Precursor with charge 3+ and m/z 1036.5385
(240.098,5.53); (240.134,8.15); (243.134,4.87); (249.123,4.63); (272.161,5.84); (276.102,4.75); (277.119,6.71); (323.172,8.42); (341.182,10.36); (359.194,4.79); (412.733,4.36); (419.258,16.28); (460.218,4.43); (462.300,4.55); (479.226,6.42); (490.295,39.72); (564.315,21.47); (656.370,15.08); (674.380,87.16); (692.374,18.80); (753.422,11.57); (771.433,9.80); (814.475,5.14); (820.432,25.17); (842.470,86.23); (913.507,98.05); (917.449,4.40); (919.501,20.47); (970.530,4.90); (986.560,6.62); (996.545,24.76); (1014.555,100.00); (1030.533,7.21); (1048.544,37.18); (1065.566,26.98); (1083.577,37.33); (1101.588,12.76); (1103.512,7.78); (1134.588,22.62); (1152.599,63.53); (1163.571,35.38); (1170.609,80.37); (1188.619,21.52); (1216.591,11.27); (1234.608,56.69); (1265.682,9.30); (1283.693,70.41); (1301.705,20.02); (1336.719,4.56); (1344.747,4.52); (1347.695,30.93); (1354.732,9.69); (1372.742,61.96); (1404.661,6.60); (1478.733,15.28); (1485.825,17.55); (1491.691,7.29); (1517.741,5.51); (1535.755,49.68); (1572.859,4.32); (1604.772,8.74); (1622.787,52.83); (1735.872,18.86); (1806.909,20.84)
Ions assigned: 564.315 y4; 692.374 y5; 820.432 y6; 919.501 y7; 1048.544 y8; 1163.571 y9; 1234.608 y10; 1347.695 y11; 1478.733 y12; 1535.755 y13; 1622.787 y14; 1735.872 y15; 1806.909 y16; 419.258 b1; 490.295 b2; 674.380 b4; 771.433 b5; 842.470 b6; 913.507 b7; 1014.555 b8; 1101.588 b9; 1188.619 b10; 1301.705 b11; 1372.742 b12; 1485.825 b13; 1572.859 b14; 243.134 y2-H2O; 1216.591 y10-H2O; 1517.741 y13-H2O; 1604.772 y14-H2O; 656.370 b4-H2O; 753.422 b5-H2O; 996.545 b8-H2O; 1083.577 b9-H2O; 1170.609 b10-H2O; 1283.693 b11-H2O; 1354.732 b12-H2O; 462.300 a2; 814.475 a6; 986.560 a8; 1344.747 a12; 1030.533 precursor-H2O(3+); 240.134 internal PAA; 249.123 internal FE-CO; 272.161 internal SIA; 276.102 internal SGM; 277.119 internal FE; 341.182 internal PAAT; 359.194 internal SSIA
Sequence: [TMTpro]-NAPSPAATSSIAISGMIADEVQQRFEL
Confidence: 99%
Molecular formula: C128[13C]7H220N34[15N]2O45S
Theoretical neutral mass: 3106.5930 Da
Mass error: +0.2 ppm
Neutral mass: 3106.594 Da

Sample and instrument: Experimental condition: organism: Homo sapiens; strain: H1299; material: cells. The digesting enzyme was trypsin. Run on Q Exactive HF-X.